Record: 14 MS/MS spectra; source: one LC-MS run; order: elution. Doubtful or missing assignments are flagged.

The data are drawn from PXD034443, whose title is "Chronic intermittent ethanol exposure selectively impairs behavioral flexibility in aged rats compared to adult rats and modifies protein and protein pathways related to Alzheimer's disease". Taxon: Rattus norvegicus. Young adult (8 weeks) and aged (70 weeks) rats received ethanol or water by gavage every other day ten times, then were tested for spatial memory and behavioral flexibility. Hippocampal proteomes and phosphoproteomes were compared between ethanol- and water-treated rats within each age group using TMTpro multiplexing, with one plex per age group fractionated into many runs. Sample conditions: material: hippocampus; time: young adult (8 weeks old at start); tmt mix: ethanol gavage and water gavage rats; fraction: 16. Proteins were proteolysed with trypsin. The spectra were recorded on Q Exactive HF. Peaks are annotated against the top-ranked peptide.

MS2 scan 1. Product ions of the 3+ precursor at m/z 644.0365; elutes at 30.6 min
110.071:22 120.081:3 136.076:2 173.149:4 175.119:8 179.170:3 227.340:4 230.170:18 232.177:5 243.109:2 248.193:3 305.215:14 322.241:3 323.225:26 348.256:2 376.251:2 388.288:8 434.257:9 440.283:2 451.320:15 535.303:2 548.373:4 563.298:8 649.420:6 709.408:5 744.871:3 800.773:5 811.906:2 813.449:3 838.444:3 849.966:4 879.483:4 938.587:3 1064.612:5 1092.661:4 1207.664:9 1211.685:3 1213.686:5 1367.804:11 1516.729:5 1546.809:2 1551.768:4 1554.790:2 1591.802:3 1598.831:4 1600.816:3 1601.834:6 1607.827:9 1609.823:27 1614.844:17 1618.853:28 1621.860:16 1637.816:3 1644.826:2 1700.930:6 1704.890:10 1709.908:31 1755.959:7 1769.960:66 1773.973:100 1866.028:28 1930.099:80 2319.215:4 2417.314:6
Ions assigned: 451.320 is y1 +K[TMTpro] | 709.408 is y3 +EE | 838.444 is y4 +E | 1367.804 is y6 +PK[TMTpro] | 434.257 is b1 +[TMTpro]-E | 563.298 is b2 +E | 1092.661 is b4 +PK[TMTpro] | 535.303 is a2 | 1930.099 is p | 305.215 is intact tag
First choice: [TMTpro]-EEPK[TMTpro]EEEK[TMTpro]
Match probability: 0.90
Modified residues: a TMTpro tag on the N-terminus, a TMTpro tag on K4 and a TMTpro tag on K8 | Chemical formula: C66[13C]21H143N13[15N]6O28 | Error: +0.0 ppm | Share of listed intensity explained: 21% | Cleavages seen: 5 of 7 | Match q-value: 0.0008

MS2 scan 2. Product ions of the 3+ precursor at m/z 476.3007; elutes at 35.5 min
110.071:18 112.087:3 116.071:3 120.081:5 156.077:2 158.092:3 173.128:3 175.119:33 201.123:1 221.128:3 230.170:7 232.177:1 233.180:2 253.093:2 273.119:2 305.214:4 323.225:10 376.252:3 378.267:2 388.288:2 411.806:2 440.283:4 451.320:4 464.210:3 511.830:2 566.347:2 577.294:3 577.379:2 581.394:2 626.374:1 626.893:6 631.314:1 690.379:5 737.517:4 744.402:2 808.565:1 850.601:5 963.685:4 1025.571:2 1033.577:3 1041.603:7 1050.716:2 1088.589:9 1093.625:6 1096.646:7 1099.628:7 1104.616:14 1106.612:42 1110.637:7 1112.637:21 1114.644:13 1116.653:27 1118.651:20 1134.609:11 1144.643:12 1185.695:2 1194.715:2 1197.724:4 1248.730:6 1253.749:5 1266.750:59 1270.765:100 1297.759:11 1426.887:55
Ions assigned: 175.119 is y1 +R | 464.210 is y4 +SSD | 577.294 is y5 +L | 690.379 is y6 +L | 737.517 is b1 +[TMTpro]-K[TMTpro] | 850.601 is b2 +L | 963.685 is b3 +L | 1050.716 is b4 +S | 626.893 is b6++ +SD | 158.092 is y1-NH3 | 273.119 is y2-NH3 | 1426.887 is p | 112.087 is R-NH3 immonium | 305.214 is intact tag
First choice: [TMTpro]-K[TMTpro]LLSSDR
Match probability: 0.65
Competing matches: [TMTpro]-K[TMTpro]IISSDR (prob. 0.25)
I/L variants: identical fragment masses.

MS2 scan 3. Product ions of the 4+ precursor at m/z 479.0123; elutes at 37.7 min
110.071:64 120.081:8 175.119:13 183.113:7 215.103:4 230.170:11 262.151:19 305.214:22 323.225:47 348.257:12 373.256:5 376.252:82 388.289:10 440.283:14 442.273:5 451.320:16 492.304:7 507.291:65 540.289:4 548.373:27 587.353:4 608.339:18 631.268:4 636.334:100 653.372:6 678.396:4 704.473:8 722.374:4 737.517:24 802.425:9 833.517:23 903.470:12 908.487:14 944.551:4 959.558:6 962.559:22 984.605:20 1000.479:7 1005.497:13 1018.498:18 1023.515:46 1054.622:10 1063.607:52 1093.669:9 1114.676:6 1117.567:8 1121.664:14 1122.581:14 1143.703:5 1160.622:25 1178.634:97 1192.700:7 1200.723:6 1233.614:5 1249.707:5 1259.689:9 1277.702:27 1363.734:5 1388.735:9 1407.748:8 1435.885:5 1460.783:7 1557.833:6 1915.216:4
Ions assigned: 451.320 is y1 +K[TMTpro] | 548.373 is y2 +P | 704.473 is y3 +R | 833.517 is y4 +E | 962.559 is y5 +E | 1063.607 is y6 +T | 1178.634 is y7 +D | 1277.702 is y8 +V | 376.252 is b1 +[TMTpro]-A | 507.291 is b2 +M | 636.334 is b3 +E | 944.551 is y5-H2O | 1160.622 is y7-H2O | 1259.689 is y8-H2O | 1388.735 is y9-H2O | 348.257 is a1 | 608.339 is a3 | 215.103 is int(VD) | 305.214 is intact tag
First choice: [TMTpro]-AMEVDTEERPK[TMTpro]
Match probability: 0.99
Modified residues: a TMTpro tag on the N-terminus and a TMTpro tag on K11 | Chemical formula: C69[13C]14H139N17[15N]4O27S | Error: -1.1 ppm | Share of listed intensity explained: 54% | Cleavages seen: 10 of 10 | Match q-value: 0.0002

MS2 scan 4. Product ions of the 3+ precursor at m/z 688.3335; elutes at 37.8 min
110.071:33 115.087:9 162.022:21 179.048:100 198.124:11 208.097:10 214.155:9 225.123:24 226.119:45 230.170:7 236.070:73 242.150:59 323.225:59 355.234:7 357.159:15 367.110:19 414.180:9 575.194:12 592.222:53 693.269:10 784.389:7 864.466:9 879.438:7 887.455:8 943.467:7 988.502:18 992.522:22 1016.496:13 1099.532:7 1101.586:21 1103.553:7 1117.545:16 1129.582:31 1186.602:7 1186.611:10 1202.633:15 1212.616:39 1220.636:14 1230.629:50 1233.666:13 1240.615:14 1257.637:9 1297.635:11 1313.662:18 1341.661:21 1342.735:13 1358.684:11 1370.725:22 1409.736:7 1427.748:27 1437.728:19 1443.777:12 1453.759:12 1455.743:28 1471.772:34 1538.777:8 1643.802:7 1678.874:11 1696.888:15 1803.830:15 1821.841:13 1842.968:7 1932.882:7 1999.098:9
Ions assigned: 179.048 is y1 +C[Carbamidomethyl] | 236.070 is y2 +G | 367.110 is y3 +M | 592.222 is y5 +PQ | 693.269 is y6 +T | 1233.666 is b8 | 1370.725 is b9 +H | 1471.772 is b10 +T | 1696.888 is b12 +PQ | 575.194 is y5-NH3 | 1453.759 is b10-H2O | 1678.874 is b12-H2O | 1342.735 is a9 | 1443.777 is a10 | 357.159 is int(PQM) | 414.180 is int(PQMG) | 110.071 is H immonium
First choice: [TMTpro]-IQLETSEQHTPQMGC[Carbamidomethyl]
Match probability: 0.90
Modified residues: a TMTpro tag on the N-terminus and carbamidomethylation on C15 | Chemical formula: C79[13C]7H140N22[15N]2O30S2 | Error: +0.1 ppm | Share of listed intensity explained: 36% | Cleavages seen: 6 of 14 | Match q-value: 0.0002

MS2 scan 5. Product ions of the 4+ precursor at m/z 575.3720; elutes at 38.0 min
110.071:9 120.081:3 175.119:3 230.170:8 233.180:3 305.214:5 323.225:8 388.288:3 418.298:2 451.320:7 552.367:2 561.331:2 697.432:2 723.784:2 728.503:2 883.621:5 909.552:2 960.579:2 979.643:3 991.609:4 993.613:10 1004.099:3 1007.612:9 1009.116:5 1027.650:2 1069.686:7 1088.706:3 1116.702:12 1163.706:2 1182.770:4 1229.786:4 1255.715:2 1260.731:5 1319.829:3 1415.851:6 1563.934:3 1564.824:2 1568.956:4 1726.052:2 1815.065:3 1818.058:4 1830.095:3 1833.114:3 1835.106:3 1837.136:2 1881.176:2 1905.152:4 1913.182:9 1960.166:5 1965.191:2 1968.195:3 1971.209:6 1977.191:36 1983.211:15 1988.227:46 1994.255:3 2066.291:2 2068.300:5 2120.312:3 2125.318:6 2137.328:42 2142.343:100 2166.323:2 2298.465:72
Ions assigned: 451.320 is y1 +K[TMTpro] | 883.621 is y2 +K[TMTpro] | 1069.686 is y4 +AD | 1182.770 is y5 +I | 1319.829 is y6 +H | 1881.176 is y8 +K[TMTpro]E | 418.298 is b1 +[TMTpro]-L | 979.643 is b3 +K[TMTpro]E | 1116.702 is b4 +H | 1229.786 is b5 +I | 1415.851 is b7 +AD | 1088.706 is a4 | 2298.465 is p | 110.071 is H immonium | 305.214 is intact tag
First choice: [TMTpro]-LK[TMTpro]EHIADK[TMTpro]K[TMTpro]
Match probability: 0.90
Modified residues: a TMTpro tag on the N-terminus, a TMTpro tag on K2, a TMTpro tag on K8 and a TMTpro tag on K9 | Chemical formula: C80[13C]28H184N18[15N]8O26 | Error: +0.5 ppm | Share of listed intensity explained: 27% | Cleavages seen: 6 of 8 | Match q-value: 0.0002

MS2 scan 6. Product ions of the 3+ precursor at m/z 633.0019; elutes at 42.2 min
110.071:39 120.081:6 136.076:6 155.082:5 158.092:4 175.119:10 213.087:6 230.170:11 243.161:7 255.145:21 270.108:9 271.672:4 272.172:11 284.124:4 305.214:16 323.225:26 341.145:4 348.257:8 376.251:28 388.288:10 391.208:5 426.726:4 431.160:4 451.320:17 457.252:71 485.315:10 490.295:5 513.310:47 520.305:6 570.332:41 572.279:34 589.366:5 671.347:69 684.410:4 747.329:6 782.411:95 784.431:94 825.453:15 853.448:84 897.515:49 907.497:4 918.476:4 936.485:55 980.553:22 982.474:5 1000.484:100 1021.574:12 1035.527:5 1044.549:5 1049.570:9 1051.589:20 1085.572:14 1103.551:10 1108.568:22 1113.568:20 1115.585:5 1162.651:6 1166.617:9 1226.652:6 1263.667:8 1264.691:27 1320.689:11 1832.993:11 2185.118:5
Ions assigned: 175.119 is y1 +R | 272.172 is y2 +P | 457.252 is y4 +GQ | 572.279 is y5 +D | 671.347 is y6 +V | 784.431 is y7 +L | 897.515 is y8 +I | 1044.549 is y9 +M[Oxidation] | 1115.585 is y10 +A | 376.251 is b1 +[TMTpro]-A | 513.310 is b2 +H | 570.332 is b3 +G | 782.411 is b5 +PD | 853.448 is b6 +A | 1000.484 is b7 +M[Oxidation] | 1113.568 is b8 +I | 1226.652 is b9 +L | 158.092 is y1-NH3 | 255.145 is y2-NH3 | 980.553 is y9-CH4SO | 1051.589 is y10-CH4SO | 1166.617 is y11-CH4SO | 1263.667 is y12-CH4SO | 1320.689 is y13-CH4SO | 936.485 is b7-CH4SO | 982.474 is b7-H2O | 1049.570 is b8-CH4SO | 1162.651 is b9-CH4SO | 348.257 is a1 | 485.315 is a2 | 825.453 is a6 | 1085.572 is a8 | 155.082 is int(GP) | 213.087 is int(PD) | 270.108 is int(GPD) | 284.124 is int(PDA) | 341.145 is int(GPDA) | 431.160 is int(PDAM[Oxidation]) | 110.071 is H immonium | 305.214 is intact tag
First choice: [TMTpro]-AHGPDAM[Oxidation]ILVDGQPR
Match probability: 0.99
Modified residues: a TMTpro tag on the N-terminus and oxidation on M7 | Chemical formula: C75[13C]7H134N22[15N]2O25S | Error: -0.5 ppm | Share of listed intensity explained: 83% | Cleavages seen: 12 of 14 | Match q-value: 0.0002

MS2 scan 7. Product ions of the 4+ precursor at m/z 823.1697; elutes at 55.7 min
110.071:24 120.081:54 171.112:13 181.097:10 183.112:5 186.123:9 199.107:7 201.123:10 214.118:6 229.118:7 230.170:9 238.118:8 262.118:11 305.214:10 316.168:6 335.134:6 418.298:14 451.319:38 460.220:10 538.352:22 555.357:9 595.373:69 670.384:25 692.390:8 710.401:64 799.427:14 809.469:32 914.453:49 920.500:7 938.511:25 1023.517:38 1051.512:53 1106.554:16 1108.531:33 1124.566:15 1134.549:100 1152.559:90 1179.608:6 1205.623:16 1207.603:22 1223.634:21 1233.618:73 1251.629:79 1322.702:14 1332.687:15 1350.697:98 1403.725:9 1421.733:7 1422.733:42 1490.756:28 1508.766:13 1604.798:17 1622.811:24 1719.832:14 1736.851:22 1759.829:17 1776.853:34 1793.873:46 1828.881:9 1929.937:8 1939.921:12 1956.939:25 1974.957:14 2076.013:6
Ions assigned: 451.319 is y1 +K[TMTpro] | 538.352 is y2 +S | 595.373 is y3 +G | 710.401 is y4 +D | 809.469 is y5 +V | 938.511 is y6 +E | 418.298 is b1 +[TMTpro]-L | 555.357 is b2 +H | 670.384 is b3 +D | 799.427 is b4 +E | 914.453 is b5 +D | 1051.512 is b6 +H | 1152.559 is b7 +T | 1251.629 is b8 +V | 1350.697 is b9 +V | 1421.733 is b10 +A | 1508.766 is b11 +S | 1622.811 is b12 +N | 1736.851 is b13 +N | 1793.873 is b14 +G | 692.390 is y4-H2O | 920.500 is y6-H2O | 1179.608 is y20-H2O++ | 1134.549 is b7-H2O | 1233.618 is b8-H2O | 1332.687 is b9-H2O | 1403.725 is b10-H2O | 1490.756 is b11-H2O | 1604.798 is b12-H2O | 1719.832 is b13-NH3 | 1776.853 is b14-NH3 | 1974.957 is b16-NH3 | 1023.517 is a6 | 1124.566 is a7 | 1223.634 is a8 | 1322.702 is a9 | 171.112 is int(VA) | 181.097 is int(PT-H2O) | 183.112 is int(TV-H2O) | 186.123 is int(NV-CO) | 199.107 is int(PT) | 201.123 is int(TV) | 214.118 is int(NV) | 229.118 is int(VE) | 262.118 is int(FN) | 460.220 is int(PTFN) | 110.071 is H immonium | 120.081 is F immonium | 305.214 is intact tag
First choice: [TMTpro]-LHDEDHTVVASNNGPTFNVEVDGSK[TMTpro]
Match probability: 0.99
Modified residues: a TMTpro tag on the N-terminus and a TMTpro tag on K25 | Chemical formula: C129[13C]14H223N35[15N]4O49 | Error: -0.3 ppm | Share of listed intensity explained: 85% | Cleavages seen: 20 of 24 | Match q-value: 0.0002

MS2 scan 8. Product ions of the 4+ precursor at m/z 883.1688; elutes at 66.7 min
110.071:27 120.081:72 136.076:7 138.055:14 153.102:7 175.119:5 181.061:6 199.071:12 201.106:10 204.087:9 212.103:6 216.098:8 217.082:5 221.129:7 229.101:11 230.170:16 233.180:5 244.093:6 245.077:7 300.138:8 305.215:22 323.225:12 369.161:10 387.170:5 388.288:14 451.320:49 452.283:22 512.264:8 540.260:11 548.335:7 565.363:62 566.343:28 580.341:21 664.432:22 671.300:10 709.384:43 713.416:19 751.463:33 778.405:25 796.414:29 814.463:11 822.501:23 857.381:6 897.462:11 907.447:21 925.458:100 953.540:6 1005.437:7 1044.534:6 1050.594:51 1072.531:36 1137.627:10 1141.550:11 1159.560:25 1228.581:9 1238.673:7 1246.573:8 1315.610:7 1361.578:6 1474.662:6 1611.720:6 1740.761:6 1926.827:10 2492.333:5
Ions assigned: 451.320 is y1 +K[TMTpro] | 565.363 is y2 +N | 664.432 is y3 +V | 751.463 is y4 +S | 822.501 is y5 +A | 953.540 is y6 +M | 1050.594 is y7 +P | 1137.627 is y8 +S | 1238.673 is y9 +T | 452.283 is b1 +[TMTpro]-F | 580.341 is b2 +Q | 709.384 is b3 +E | 796.414 is b4 +S | 925.458 is b5 +E | 1072.531 is b6 +F | 1159.560 is b7 +S | 548.335 is y2-NH3 | 778.405 is b4-H2O | 907.447 is b5-H2O | 1141.550 is b7-H2O | 1228.581 is b8-H2O | 1315.610 is b9-H2O | 897.462 is a5 | 1044.534 is a6 | 199.071 is int(ES-H2O) | 201.106 is int(PM-CO) | 216.098 is int(SQ) | 217.082 is int(ES) | 229.101 is int(PM) | 244.093 is int(EN) | 245.077 is int(ED) | 300.138 is int(PMA) | 387.170 is int(SPMA) | 120.081 is F immonium | 305.215 is intact tag
First choice: [TMTpro]-FQESEFSSSQGEDENSAQTSPMASVNK[TMTpro]
Match probability: 0.99
Modified residues: a TMTpro tag on the N-terminus and a TMTpro tag on K27 | Chemical formula: C135[13C]14H231N35[15N]4O57S | Error: +0.4 ppm | Share of listed intensity explained: 73% | Cleavages seen: 16 of 26 | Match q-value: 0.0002

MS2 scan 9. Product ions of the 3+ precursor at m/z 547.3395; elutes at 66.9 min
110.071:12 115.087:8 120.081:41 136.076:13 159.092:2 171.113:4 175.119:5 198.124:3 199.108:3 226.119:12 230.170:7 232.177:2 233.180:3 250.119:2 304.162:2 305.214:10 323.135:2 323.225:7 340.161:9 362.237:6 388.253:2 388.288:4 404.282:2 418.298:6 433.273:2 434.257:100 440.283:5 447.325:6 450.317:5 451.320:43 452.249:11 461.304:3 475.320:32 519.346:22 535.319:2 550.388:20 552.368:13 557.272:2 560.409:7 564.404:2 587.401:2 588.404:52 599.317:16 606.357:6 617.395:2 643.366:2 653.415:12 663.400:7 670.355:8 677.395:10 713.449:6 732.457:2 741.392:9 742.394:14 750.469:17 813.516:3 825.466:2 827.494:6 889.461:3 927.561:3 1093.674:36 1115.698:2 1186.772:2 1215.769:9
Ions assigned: 451.320 is y1 +K[TMTpro] | 550.388 is y2 +V | 713.449 is y3 +Y | 827.494 is y4 +N | 362.237 is b1 +[TMTpro]-G | 475.320 is b2 +L | 588.404 is b3 +I | 813.516 is b5 +PQ | 927.561 is b6 +N | 447.325 is a2 | 560.409 is a3 | 340.161 is int(PQN) | 136.076 is Y immonium | 305.214 is intact tag
First choice: [TMTpro]-GLIPQNYVK[TMTpro]
Match probability: 0.99
Modified residues: a TMTpro tag on the N-terminus and a TMTpro tag on K9 | Chemical formula: C64[13C]14H128N14[15N]4O19 | Error: +0.8 ppm | Share of listed intensity explained: 32% | Cleavages seen: 7 of 8 | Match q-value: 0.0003
Probably co-isolated: [TMTpro]-M[Oxidation]FAAFPTTK[TMTpro]/3 at m/z 546.65, with 552.368 is y2 | 599.317 is b2 | 653.415 is y3 | 670.355 is b3 | 741.392 is b4 | 750.469 is y4

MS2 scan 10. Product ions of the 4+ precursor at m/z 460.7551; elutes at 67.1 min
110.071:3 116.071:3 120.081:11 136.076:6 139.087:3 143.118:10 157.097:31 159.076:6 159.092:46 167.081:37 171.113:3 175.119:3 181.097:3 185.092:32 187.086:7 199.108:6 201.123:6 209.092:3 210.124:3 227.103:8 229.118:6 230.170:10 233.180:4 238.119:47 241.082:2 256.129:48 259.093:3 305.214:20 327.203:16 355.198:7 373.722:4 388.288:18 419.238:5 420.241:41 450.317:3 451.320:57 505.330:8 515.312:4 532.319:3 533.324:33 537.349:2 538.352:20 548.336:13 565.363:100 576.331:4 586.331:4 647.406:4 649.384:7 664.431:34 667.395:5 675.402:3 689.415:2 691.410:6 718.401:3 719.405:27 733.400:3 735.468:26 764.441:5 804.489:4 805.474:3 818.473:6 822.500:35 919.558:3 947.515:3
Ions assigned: 451.320 is y1 +K[TMTpro] | 538.352 is y2 +S | 667.395 is y3 +E | 764.441 is y4 +P | 420.241 is b1 +[TMTpro]-D | 533.324 is b2 +I | 719.405 is b3 +W | 818.473 is b4 +V | 947.515 is b5 +E | 649.384 is y3-H2O | 373.722 is y4-H2O++ | 515.312 is b2-H2O | 505.330 is a2 | 691.410 is a3 | 159.092 is W immonium | 305.214 is intact tag
First choice: [TMTpro]-DIWVEEPESK[TMTpro]
Match probability: 0.99
Modified residues: a TMTpro tag on the N-terminus and a TMTpro tag on K10 | Chemical formula: C71[13C]14H132N14[15N]4O26 | Error: +0.1 ppm | Share of listed intensity explained: 33% | Cleavages seen: 9 of 9 | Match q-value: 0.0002

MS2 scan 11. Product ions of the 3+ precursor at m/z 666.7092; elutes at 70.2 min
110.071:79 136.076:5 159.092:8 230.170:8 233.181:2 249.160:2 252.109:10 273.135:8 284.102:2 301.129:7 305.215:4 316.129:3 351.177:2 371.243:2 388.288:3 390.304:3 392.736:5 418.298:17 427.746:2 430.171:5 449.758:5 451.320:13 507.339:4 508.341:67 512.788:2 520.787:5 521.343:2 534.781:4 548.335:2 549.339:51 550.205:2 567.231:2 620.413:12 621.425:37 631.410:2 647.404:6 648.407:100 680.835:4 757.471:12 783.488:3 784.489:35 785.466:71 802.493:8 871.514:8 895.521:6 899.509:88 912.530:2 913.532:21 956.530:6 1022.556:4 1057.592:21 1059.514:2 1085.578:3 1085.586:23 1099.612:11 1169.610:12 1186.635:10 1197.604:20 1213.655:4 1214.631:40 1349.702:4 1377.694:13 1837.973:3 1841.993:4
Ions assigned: 451.320 is y1 +K[TMTpro] | 508.341 is y2 +G | 621.425 is y3 +L | 784.489 is y4 +Y | 913.532 is y5 +E | 1099.612 is y6 +W | 1213.655 is y7 +N | 418.298 is b1 +[TMTpro]-L | 549.339 is b2 +M | 648.407 is b3 +V | 785.466 is b4 +H | 899.509 is b5 +N | 1085.586 is b6 +W | 1214.631 is b7 +E | 1377.694 is b8 +Y | 895.521 is y5-H2O | 534.781 is b6-NH3++ | 1197.604 is b7-NH3 | 680.835 is b8-NH3++ | 390.304 is a1 | 521.343 is a2 | 620.413 is a3 | 757.471 is a4 | 871.514 is a5 | 1057.592 is a6 | 1186.635 is a7 | 1349.702 is a8 | 252.109 is int(HN) | 273.135 is int(NW-CO) | 301.129 is int(NW) | 316.129 is int(WE) | 351.177 is int(VHN) | 430.171 is int(NWE) | 567.231 is int(HNWE) | 110.071 is H immonium | 136.076 is Y immonium | 159.092 is W immonium | 305.215 is intact tag
First choice: [TMTpro]-LMVHNWEYLGK[TMTpro]
Match probability: 0.99
Modified residues: a TMTpro tag on the N-terminus and a TMTpro tag on K11 | Chemical formula: C81[13C]14H146N18[15N]4O22S | Error: +0.2 ppm | Share of listed intensity explained: 89% | Cleavages seen: 10 of 10 | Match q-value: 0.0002

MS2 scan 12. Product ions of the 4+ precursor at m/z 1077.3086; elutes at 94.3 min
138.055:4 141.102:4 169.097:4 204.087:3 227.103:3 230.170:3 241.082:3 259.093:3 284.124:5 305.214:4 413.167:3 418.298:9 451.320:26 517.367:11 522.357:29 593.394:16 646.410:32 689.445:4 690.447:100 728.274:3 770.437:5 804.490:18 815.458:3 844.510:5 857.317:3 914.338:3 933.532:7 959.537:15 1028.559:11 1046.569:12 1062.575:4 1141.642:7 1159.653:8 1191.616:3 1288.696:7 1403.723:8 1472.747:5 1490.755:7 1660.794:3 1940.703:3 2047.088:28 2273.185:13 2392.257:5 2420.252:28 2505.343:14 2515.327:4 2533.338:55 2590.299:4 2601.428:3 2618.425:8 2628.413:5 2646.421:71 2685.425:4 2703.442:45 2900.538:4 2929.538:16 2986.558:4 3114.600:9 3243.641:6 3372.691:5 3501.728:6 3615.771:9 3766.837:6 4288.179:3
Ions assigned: 451.320 is y1 +K[TMTpro] | 522.357 is y2 +A | 593.394 is y3 +A | 690.447 is y4 +P | 804.490 is y5 +N | 933.532 is y6 +E | 1062.575 is y7 +E | 1191.616 is y8 +E | 1660.794 is y13 | 2590.299 is y21 | 418.298 is b1 +[TMTpro]-L | 517.367 is b2 +V | 646.410 is b3 +E | 844.510 is b5 +PT | 959.537 is b6 +D | 1046.569 is b7 +S | 1159.653 is b8 +L | 1288.696 is b9 +E | 1403.723 is b10 +D | 1490.755 is b11 +S | 2047.088 is b16 | 2273.185 is b18 +PE | 2420.252 is b19 +F | 2533.338 is b20 +I | 2646.421 is b21 +L | 2703.442 is b22 +G | 2929.538 is b24 +PE | 2986.558 is b25 +G | 3243.641 is y27-NH3 | 1028.559 is b7-H2O | 1141.642 is b8-H2O | 1472.747 is b11-H2O | 2515.327 is b20-H2O | 2628.413 is b21-H2O | 2685.425 is b22-H2O | 3766.837 is b32-H2O | 2392.257 is a19 | 2505.343 is a20 | 2618.425 is a21 | 141.102 is int(PA-CO) | 169.097 is int(PA) | 227.103 is int(EP) | 241.082 is int(EE-H2O) | 259.093 is int(EE) | 284.124 is int(GPE) | 413.167 is int(PEGE) | 305.214 is intact tag
First choice: [TMTpro]-LVEPTDSLEDSLLSSRPEFILGPEGEEEENPAAK[TMTpro]
Match probability: 0.99
Modified residues: a TMTpro tag on the N-terminus and a TMTpro tag on K34 | Chemical formula: C176[13C]14H303N41[15N]4O67 | Error: +0.4 ppm | Share of listed intensity explained: 90% | Cleavages seen: 27 of 33 | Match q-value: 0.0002

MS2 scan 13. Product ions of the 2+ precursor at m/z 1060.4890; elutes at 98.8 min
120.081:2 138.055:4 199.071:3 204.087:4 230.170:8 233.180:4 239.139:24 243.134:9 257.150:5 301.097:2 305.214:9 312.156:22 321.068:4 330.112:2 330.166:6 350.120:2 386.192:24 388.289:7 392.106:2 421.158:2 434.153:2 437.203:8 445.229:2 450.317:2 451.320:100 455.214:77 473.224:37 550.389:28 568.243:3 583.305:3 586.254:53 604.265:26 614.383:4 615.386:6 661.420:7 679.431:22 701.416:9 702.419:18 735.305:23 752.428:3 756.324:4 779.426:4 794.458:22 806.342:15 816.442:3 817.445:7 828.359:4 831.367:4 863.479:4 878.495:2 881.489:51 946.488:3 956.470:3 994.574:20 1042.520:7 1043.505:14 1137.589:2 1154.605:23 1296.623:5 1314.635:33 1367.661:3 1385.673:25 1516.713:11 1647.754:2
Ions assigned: 451.320 is y1 +K[TMTpro] | 550.389 is y2 +V | 679.431 is y3 +E | 794.458 is y4 +D | 881.489 is y5 +S | 994.574 is y6 +L | 1154.605 is y7 +C[Carbamidomethyl] | 1314.635 is y8 +C[Carbamidomethyl] | 1385.673 is y9 +A | 1516.713 is y10 +M | 1647.754 is y11 +M | 257.150 is b2 +[Acetyl]-TL | 386.192 is b3 +E | 473.224 is b4 +S | 604.265 is b5 +M | 735.305 is b6 +M | 806.342 is b7 +A | 661.420 is y3-H2O | 863.479 is y5-H2O | 1137.589 is y7-NH3 | 1296.623 is y8-H2O | 1367.661 is y9-H2O | 239.139 is b2-H2O | 455.214 is b4-H2O | 586.254 is b5-H2O | 445.229 is a4 | 243.134 is int(LE) | 312.156 is int(LES-H2O) | 321.068 is int(C[Carbamidomethyl]C[Carbamidomethyl]) | 330.166 is int(LES) | 350.120 is int(SMM) | 392.106 is int(AC[Carbamidomethyl]C[Carbamidomethyl]) | 421.158 is int(SMMA) | 434.153 is int(C[Carbamidomethyl]C[Carbamidomethyl]L) | 305.214 is intact tag
First choice: [Acetyl]-TLESMMAC[Carbamidomethyl]C[Carbamidomethyl]LSDEVK[TMTpro]
Match probability: 0.99
Modified residues: acetylation on the N-terminus, carbamidomethylation on C8, carbamidomethylation on C9 and a TMTpro tag on K15 | Chemical formula: C80[13C]7H147N19[15N]2O31S4 | Error: +0.2 ppm | Share of listed intensity explained: 83% | Cleavages seen: 13 of 14 | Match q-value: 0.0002

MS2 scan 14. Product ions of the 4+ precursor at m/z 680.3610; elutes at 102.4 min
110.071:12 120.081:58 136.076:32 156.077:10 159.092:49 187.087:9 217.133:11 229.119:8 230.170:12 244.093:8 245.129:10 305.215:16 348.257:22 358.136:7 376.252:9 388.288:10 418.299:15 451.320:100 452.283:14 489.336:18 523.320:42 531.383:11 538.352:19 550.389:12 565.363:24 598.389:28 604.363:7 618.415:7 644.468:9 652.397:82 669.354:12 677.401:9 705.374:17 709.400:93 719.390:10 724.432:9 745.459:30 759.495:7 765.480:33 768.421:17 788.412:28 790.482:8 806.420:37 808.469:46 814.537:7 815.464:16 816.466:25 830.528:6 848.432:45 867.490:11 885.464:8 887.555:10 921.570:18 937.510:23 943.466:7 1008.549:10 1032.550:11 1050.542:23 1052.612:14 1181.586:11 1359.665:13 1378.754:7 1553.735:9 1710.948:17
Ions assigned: 451.320 is y1 +K[TMTpro] | 565.363 is y2 +N | 652.397 is y3 +S | 765.480 is y4 +L | 921.570 is y6 +GV | 1052.612 is y7 +M | 452.283 is b1 +[TMTpro]-F | 523.320 is b2 +A | 709.400 is b3 +W | 808.469 is b4 +V | 937.510 is b5 +E | 1008.549 is b6 +A | 1553.735 is b11 | 229.119 is int(VE) | 244.093 is int(ADG) | 120.081 is F immonium | 159.092 is W immonium | 305.215 is intact tag
First choice: [TMTpro]-FAWVEADGVNC[Carbamidomethyl]IMGVLSNK[TMTpro]
Match probability: 0.99
Modified residues: a TMTpro tag on the N-terminus, carbamidomethylation on C11 and a TMTpro tag on K19 | Chemical formula: C109[13C]14H194N26[15N]4O34S2 | Error: -0.6 ppm | Share of listed intensity explained: 49% | Cleavages seen: 13 of 18 | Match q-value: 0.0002